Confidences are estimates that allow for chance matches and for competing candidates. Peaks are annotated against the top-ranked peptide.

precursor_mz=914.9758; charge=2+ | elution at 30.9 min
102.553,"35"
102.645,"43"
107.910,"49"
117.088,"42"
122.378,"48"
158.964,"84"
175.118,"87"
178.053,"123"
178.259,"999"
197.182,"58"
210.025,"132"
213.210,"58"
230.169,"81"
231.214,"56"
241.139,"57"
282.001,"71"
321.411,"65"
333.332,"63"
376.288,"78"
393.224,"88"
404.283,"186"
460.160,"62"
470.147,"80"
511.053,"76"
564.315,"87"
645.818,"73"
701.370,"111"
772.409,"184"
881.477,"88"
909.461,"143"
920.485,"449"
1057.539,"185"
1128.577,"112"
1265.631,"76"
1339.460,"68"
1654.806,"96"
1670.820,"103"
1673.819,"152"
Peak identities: y1 175.118; y3 393.224; y8 920.485; y9 1057.539; y10 1128.577; y11 1265.631; b1 404.283; b2 564.315; b3 701.370; b4 772.409; b5 909.461; b12 1654.806; a1 376.288; a5 881.477
Peptide: [TMTpro]-VC[Carbamidomethyl]HAHPTLSEAFR (confidence 0.99)
Modifications: a TMTpro tag on the N-terminus and carbamidomethylation on C2 | Molecular formula: C74[13C]7H126N22[15N]2O22S | Calculated mass: 1827.9375 Da | Protein: Dihydrolipoyl dehydrogenase, mitochondrial (Dld, O08749) | Neutral mass: 1827.937 Da

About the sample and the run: The sample was taken from Mus musculus. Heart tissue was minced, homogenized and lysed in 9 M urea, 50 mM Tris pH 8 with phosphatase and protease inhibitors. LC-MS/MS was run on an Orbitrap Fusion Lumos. The digesting enzyme was trypsin. Tandem mass spectra were obtained on Orbitrap Fusion Lumos by means of HCD fragmentation.